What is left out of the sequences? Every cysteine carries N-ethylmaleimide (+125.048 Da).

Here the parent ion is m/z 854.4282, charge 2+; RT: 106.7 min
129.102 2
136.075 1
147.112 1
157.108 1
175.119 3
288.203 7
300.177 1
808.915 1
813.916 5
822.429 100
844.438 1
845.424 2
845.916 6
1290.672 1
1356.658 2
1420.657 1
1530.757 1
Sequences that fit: {"RM[+15.9949]NPEVNVTAYELR": 0.60}
Annotated peaks: immonium Y at 136.08 | y1-H2O at 157.11 | y1 at 175.12 | y2 at 288.20 | prec-CH4SO²⁺ at 822.43 | prec-H2O²⁺ at 845.42 | prec-NH3²⁺ at 845.92 | y11 at 1290.67 | b12-CH4SO at 1356.66 | b12 at 1420.66

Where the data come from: The origin of the sample is Drosophila melanogaster. Recorded for this sample: strain: S2R+; material: cells; genotype: control knockdown (lacZ dsRNA). The enzyme used for digestion was trypsin. Mass spectrometer Q Exactive Plus, fragmentation HCD.